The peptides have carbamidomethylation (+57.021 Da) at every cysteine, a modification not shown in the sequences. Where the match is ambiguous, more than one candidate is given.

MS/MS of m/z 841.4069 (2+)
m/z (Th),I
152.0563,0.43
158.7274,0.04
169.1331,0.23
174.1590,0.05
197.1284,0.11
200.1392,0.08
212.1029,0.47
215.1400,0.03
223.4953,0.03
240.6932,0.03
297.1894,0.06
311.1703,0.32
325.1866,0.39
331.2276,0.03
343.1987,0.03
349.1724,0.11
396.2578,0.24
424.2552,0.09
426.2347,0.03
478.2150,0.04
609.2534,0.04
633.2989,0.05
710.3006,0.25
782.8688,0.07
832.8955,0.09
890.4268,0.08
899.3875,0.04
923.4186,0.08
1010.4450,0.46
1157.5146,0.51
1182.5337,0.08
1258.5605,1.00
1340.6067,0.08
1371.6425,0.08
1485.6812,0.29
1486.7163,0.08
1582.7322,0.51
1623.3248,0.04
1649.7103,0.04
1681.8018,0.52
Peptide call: VPNITFSNVTMESDK
Assignment confidence: 99%
PTMs: none
Monoisotopic mass: 1680.8029 Da
Matched intensity: 82%
Bond coverage: 11 of 14
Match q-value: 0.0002
From protein: Probable clathrin heavy chain 1 (chc-1, P34574)
Order not shown by the fragments: N8-V9, S13-K15
Peak assignments: 1258.5605 y11, 1681.8018 precursor, 1582.7322 y14, 1157.5146 y10, 212.1029 internal PN, 1010.4450 y9, 325.1866 internal PNI, 311.1703 b3, 1485.6812 y13, 710.3006 y6, 396.2578 a4, 169.1331 a2, 349.1724 y3, 197.1284 b2, 424.2552 b4, 832.8955 precursor-NH3++, 1371.6425 y12, 923.4186 y8, 782.8688 y14-H2O++, 609.2534 y5, 478.2150 y4, 426.2347 internal PNIT, 215.1400 internal IT

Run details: Source species: Caenorhabditis elegans. The digestion used trypsin. The instrument used was Q Exactive. Fragment peaks have been charge-reduced to 1+ wherever their charge could be determined.